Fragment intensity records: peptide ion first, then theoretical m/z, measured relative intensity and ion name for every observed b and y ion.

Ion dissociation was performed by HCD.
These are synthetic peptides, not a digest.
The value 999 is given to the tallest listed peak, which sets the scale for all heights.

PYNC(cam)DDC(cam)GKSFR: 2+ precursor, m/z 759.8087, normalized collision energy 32
175.119 290 y1
261.123 460 b2
375.166 300 b3
409.219 380 y3
535.197 70 b4
537.314 90 y4
572.729 200 y9^2+
594.336 220 y5
629.751 500 y10^2+
711.282 500 y11^2+
754.366 619 y6
765.251 80 b6
869.393 410 y7
984.420 450 y8
1144.451 519 y9
1258.494 999 y10
1421.557 290 y11

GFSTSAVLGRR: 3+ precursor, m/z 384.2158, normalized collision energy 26
175.119 40 y1
205.097 50 b2
336.219 30 y6^2+
379.735 110 y7^2+
388.242 20 y3
430.259 140 y8^2+
473.775 999 y9^2+
501.326 30 y4
600.394 10 y5

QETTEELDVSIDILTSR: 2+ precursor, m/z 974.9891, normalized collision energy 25
258.108 214 b2
359.156 143 b3
363.199 214 y3
476.283 285 y4
589.246 143 b5
589.367 143 y5
704.394 285 y6
817.478 214 y7
831.373 214 b7
904.510 999 y8
946.400 143 b8
1003.578 285 y9
1045.468 143 b9
1118.605 642 y10
1231.689 357 y11
1360.732 214 y12

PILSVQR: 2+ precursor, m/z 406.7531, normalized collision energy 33
175.119 150 y1
211.144 240 b2
303.178 30 y2
324.228 20 b3
402.246 40 y3
489.278 320 y4
602.362 999 y5
715.446 320 y6

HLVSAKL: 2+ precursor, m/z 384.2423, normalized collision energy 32
132.102 230 y1
251.150 999 b2
260.197 180 y2
331.234 60 y3
350.219 290 b3
418.266 80 y4
437.251 150 b4
508.288 180 b5
517.334 130 y5
630.419 30 y6
636.383 40 b6

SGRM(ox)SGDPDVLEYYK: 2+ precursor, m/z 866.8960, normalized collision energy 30
147.113 320 y1
310.176 579 y2
354.142 40 b7^2+
460.182 70 b9^2+
473.239 390 y3
509.717 450 b10^2+
566.259 310 b11^2+
602.282 230 y4
630.780 280 b12^2+
707.278 999 b7
712.312 160 b13^2+
715.366 70 y5
814.435 220 y6
919.357 260 b9
1018.426 220 b10
1026.514 859 y8
1131.510 170 b11
1260.552 290 b12
1423.616 180 b13

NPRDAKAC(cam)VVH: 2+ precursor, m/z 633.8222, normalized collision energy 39
156.077 999 y1
255.145 170 y2
368.204 80 b3
377.204 40 b7^2+
457.219 100 b8^2+
483.231 70 b4
506.753 20 b9^2+
514.244 20 y4
554.268 40 b5
682.363 70 b6
753.400 40 b7
913.431 40 b8
1012.499 70 b9
1111.568 110 b10

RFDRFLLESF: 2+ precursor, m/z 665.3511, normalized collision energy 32
166.086 989 y1
253.118 490 y2
304.177 80 b2
418.232 240 b6^2+
419.204 589 b3
474.774 210 b7^2+
539.296 999 b8^2+
575.305 130 b4
582.812 250 b9^2+
911.499 629 y7
1026.526 70 y8
1173.594 170 y9

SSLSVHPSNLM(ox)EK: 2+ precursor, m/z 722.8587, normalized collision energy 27
147.113 70 y1
175.071 30 b2
276.155 50 y2
288.155 40 b3
375.187 110 b4
423.191 60 y3
474.256 50 b5
486.234 290 y8^2+
535.769 40 y9^2+
536.275 20 y4
579.285 180 y10^2+
611.315 500 b6
635.827 130 y11^2+
649.806 30 b12^2+
650.318 20 y5
679.343 20 y12^2+
737.350 70 y6
834.403 999 y7
909.442 30 b9
971.461 500 y8
1022.527 70 b10
1070.530 90 y9
1157.562 90 y10
1169.562 70 b11
1298.604 40 b12

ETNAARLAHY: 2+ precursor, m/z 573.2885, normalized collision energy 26
182.081 50 y1
231.098 70 b2
319.140 350 y2
345.140 40 b3
390.177 70 y3
414.222 30 b8^2+
416.178 30 b4
458.243 150 y8^2+
482.752 999 b9^2+
503.261 40 y4
508.767 240 y9^2+
643.316 50 b6
659.362 70 y5
730.399 150 y6
756.400 70 b7
801.437 110 y7
827.437 599 b8
915.480 200 y8
964.496 60 b9

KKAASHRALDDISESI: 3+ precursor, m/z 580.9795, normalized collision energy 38
110.071 40 imm(H)
129.102 629 b2^2+
132.102 859 y1
200.139 20 b4^2+
219.134 999 y2
257.197 170 b2
328.234 70 b3
348.177 10 y3
390.235 20 b7^2+
399.271 40 b4
425.754 20 b8^2+
435.209 10 y4
482.296 50 b9^2+
486.303 30 b5
539.809 140 b10^2+
597.323 959 b11^2+
653.865 220 b12^2+
697.381 170 b13^2+
761.902 110 b14^2+
779.464 20 b7
805.418 40 b15^2+
1078.612 20 b10
1193.639 50 b11

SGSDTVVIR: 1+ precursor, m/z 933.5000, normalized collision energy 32
175.119 490 y1
288.203 100 y2
347.120 110 b4
387.271 70 y3
448.167 190 b5
486.340 110 y4
547.236 330 b6
587.388 999 y5
646.304 160 b7